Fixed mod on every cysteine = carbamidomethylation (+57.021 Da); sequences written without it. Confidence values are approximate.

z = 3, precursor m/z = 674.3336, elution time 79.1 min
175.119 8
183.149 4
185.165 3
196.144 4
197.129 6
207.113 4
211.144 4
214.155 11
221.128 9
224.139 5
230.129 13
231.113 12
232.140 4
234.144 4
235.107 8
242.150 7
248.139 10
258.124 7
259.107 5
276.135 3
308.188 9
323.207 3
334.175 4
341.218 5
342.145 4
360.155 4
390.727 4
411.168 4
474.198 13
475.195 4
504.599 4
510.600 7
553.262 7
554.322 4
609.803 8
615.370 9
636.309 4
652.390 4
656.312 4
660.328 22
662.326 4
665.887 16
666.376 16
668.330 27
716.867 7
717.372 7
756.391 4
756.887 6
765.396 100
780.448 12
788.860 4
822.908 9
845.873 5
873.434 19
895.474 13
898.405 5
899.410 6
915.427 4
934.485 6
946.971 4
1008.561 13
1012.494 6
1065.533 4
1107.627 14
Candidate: QFTDPLTICSQDNGIRR
Reliability: near certain
Molecular formula: C84H137N27O29S
Calculated mass: 2019.9796 Da
Bonds covered: 10 of 16
Protein: Enoyl-CoA hydratase domain-containing protein 3, mitochondrial (NEMVEDRAFT_v1g174800, A7SVJ4)
Measured neutral mass: 2019.979 Da
Order not shown by the fragments: C9-D12, N13-R16
Annotated peaks:
y1: 175.119
internal-PL-CO: 183.149
internal-PL: 211.144
a2: 248.139
b2-H2O: 258.124
b2-NH3: 259.107
b2: 276.135
y5++: 308.188
b3-NH3: 360.155
b4-H2O: 474.198
y9++: 553.262
y10++: 609.803
y5: 615.370
y11++: 660.328
precursor-H2O+++: 668.330
y12++: 716.867
y12++ 13C: 717.372
y13-H2O++: 756.391
y13-NH3++: 756.887
y13++: 765.396
y14++: 822.908
y15++: 873.434
b16-NH3++: 915.427
y16++: 946.971

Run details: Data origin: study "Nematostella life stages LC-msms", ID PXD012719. The sample material stems from Nematostella vectensis. The sample was digested using trypsin. Acquisition details: instrument Q Exactive, fragmentation HCD.